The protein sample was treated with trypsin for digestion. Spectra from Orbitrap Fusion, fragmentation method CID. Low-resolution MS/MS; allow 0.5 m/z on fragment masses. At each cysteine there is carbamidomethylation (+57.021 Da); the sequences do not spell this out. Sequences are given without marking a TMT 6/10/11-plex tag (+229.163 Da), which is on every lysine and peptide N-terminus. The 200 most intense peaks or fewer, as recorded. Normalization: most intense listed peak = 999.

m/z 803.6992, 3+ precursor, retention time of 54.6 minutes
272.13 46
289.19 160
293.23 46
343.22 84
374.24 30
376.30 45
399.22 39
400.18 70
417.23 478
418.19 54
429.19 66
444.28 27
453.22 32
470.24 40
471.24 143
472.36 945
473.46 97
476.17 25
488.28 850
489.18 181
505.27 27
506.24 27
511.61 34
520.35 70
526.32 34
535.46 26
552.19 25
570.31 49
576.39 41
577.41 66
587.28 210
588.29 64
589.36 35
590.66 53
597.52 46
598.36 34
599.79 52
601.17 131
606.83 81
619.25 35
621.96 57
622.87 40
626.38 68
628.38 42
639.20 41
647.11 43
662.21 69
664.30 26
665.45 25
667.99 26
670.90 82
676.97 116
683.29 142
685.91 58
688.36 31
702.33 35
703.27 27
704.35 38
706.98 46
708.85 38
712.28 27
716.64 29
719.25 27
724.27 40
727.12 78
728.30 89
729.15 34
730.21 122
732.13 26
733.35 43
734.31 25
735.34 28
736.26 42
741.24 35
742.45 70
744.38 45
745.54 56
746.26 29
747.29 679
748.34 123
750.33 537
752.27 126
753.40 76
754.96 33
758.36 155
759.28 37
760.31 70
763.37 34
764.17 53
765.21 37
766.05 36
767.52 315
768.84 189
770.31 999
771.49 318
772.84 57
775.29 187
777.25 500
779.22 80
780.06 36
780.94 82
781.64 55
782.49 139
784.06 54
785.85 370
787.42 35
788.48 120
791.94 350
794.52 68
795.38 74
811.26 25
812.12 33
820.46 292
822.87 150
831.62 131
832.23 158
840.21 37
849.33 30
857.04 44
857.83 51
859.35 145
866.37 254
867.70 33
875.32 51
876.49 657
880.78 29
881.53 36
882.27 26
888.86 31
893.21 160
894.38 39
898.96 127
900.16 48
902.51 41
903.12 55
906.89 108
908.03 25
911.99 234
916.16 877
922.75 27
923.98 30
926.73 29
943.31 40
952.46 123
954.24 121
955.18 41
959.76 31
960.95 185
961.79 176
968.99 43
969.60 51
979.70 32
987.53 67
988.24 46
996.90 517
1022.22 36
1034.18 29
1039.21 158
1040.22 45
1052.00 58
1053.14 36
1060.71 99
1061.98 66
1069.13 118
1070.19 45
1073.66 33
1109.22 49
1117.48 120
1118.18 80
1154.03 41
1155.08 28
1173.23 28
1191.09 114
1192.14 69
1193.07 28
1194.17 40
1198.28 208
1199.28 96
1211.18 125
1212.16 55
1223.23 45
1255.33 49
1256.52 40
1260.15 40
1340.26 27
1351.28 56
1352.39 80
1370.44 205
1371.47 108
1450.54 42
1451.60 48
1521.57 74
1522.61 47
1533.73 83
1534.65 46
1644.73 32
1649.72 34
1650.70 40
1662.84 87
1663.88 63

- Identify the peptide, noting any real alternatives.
    LEPGGSPSDEGDYECVAQNR - 99%

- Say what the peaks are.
  289.19: y2; 417.23: y3; 488.28: y4; 587.28: y5; 747.29: y6; 876.49: y7; 1039.21: y8; 670.90: y11 2+; 728.30: y12 2+; 820.46: y14 2+; 343.22: b1; 472.36: b2; 626.38: b4; 683.29: b5; 770.31: b6; 1370.44: b12; 1533.73: b13; 767.52: b13 2+; 1662.84: b14; 832.23: b14 2+; 996.90: b17 2+; 1118.18: b19 2+; 471.24: y4-NH3; 730.21: y6-NH3; 859.35: y7-NH3; 752.27: b6-H2O; 676.97: b12-H2O 2+; 758.36: b13-H2O 2+; 822.87: b14-H2O 2+; 952.46: b16-H2O 2+; 911.99: b15 2+ or y17-H2O 2+; 418.19: y3 isotope; 473.46: b2 isotope; 489.18: y4 isotope; 588.29: y5 isotope; 748.34: y6 isotope; 753.40: b6-H2O isotope; 771.49: b6 isotope; 1040.22: y8 isotope; 1371.47: b12 isotope; 1534.65: b13 isotope; 1663.88: b14 isotope

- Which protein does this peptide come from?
  Immunoglobulin superfamily DCC subclass member 3 (IGDCC3, Q8IVU1), residues 103 to 122.

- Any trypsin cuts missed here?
  No, none.

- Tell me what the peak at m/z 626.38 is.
  The ion b4 gives the peak at m/z 626.38; it corresponds to the first 4 residues (LEPG), charge 1+.

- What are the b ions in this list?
  b1, b2, b4, b5, b6, b12, b13, b14, b17 and b19.